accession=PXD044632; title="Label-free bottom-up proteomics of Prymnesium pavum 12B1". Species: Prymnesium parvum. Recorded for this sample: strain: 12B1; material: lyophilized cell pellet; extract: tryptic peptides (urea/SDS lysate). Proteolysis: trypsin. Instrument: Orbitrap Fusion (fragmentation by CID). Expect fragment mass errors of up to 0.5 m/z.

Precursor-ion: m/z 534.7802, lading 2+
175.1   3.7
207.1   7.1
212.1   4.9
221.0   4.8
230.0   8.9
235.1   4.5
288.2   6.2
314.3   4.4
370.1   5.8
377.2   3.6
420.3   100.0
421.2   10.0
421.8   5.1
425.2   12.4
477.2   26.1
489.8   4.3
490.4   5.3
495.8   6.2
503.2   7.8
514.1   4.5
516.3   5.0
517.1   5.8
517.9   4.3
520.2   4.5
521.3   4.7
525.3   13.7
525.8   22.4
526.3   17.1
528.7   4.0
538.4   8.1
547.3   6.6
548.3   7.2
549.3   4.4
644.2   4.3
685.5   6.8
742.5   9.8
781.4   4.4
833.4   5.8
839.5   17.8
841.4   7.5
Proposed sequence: DNPGFIHLR (99%)
Modified residues: none | Monoisotopic mass: 1067.5512 Da | Share of listed intensity explained: 63% | Taxon: Prymnesium parvum | Residues whose order the peaks leave open: none
Labelled peaks: 175.1 y1, 212.1 b2-18, 230.0 b2, 288.2 y2, 420.3 y7(2+), 425.2 y3, 477.2 y8(2+), 503.2 a5, 514.1 b5-17, 521.3 y4-17, 525.8 prec-18(2+), 538.4 y4, 644.2 b6, 685.5 y5, 742.5 y6, 781.4 b7, 839.5 y7